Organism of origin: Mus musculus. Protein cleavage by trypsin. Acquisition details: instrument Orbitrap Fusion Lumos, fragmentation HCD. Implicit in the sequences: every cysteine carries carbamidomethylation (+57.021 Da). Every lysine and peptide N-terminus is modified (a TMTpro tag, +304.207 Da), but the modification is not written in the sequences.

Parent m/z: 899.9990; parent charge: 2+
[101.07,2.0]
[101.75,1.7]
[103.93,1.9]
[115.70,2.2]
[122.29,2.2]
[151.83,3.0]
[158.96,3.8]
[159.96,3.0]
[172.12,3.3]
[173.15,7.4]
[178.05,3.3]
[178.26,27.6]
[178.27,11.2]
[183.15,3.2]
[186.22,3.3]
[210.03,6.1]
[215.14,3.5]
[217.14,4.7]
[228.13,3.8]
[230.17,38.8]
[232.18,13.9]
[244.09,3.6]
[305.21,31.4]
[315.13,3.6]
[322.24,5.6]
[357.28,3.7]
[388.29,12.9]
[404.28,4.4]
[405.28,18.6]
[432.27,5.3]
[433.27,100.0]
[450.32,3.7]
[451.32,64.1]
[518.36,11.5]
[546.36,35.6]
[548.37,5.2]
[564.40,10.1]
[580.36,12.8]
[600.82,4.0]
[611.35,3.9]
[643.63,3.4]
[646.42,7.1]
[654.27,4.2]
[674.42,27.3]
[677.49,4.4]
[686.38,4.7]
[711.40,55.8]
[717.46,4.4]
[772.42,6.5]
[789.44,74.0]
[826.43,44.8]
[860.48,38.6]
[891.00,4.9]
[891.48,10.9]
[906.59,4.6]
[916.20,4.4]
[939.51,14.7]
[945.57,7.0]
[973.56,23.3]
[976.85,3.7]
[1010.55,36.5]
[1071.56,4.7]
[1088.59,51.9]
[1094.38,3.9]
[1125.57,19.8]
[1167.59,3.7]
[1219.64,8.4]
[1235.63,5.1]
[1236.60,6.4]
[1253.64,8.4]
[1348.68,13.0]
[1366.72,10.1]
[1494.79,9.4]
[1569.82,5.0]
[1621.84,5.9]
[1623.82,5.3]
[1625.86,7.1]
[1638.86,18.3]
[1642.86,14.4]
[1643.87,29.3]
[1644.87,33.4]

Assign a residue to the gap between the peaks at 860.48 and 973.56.
A residue mass of 113.08, that of leucine or isoleucine (L/I), matches the observed gap of 113.08.

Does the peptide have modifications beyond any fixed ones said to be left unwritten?
No.

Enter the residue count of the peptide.
Residues: 10.

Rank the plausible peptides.
- QIQDAIDMEK | 0.99

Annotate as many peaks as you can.
101.07 → Imm-Q
244.09 → internal QD
305.21 → whole tag
315.13 → internal QDA
405.28 → a1
433.27 → b1
451.32 → y1
518.36 → a2
546.36 → b2
580.36 → y2
646.42 → a3
674.42 → b3
711.40 → y3
772.42 → b4-NH3
789.44 → b4
826.43 → y4
860.48 → b5
891.00 → prec-H2O++
891.48 → prec-NH3++
939.51 → y5
945.57 → a6
973.56 → b6
1010.55 → y6
1071.56 → b7-NH3
1088.59 → b7
1125.57 → y7
1219.64 → b8
1235.63 → y8-H2O
1236.60 → y8-NH3
1253.64 → y8
1348.68 → b9
1366.72 → y9

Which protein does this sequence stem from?
ATP synthase peripheral stalk subunit b, mitochondrial (Atp5pb, Q9CQQ7), residues 145 to 154.

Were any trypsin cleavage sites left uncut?
Zero.

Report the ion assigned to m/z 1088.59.
The ion at m/z 1088.59 is b7, corresponding to the first 7 residues (QIQDAID), charge 1+.